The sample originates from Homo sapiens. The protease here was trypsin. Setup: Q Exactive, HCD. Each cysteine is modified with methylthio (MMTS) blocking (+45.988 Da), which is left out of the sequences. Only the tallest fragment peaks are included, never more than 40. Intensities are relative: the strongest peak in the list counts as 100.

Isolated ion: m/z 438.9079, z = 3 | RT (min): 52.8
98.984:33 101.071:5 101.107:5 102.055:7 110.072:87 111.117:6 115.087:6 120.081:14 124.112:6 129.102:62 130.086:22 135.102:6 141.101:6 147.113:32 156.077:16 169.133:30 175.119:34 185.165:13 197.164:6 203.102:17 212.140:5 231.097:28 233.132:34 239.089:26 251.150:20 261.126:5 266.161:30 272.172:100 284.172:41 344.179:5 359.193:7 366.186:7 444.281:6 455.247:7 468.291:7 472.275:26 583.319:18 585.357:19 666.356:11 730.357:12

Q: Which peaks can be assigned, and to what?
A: 147.113 y1+ | 284.172 y2+ | 468.291 y4+ | 583.319 y5+ | 730.357 y6+ | 359.193 b3+ | 472.275 b4+ | 585.357 b5+ | 129.102 y1-H2O+ | 130.086 y1-NH3+ | 266.161 y2-H2O+ | 666.356 y6-CH4SO+ | 212.140 b2-H2O+ | 455.247 b4-NH3+ | 101.107 a1+ | 444.281 a4+ | 344.179 int TEL | 102.055 imm(E) | 110.072 imm(H)

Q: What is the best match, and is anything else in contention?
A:
- KTELIM(+15.99)DAIHK | very high

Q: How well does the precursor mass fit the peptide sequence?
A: The expected m/z is 438.9077, making the error +0.4 ppm.

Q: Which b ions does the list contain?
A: b3, b4 and b5.

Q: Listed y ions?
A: y1, y2, y4, y5 and y6.

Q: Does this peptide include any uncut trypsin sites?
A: The sequence shows 1: after K1.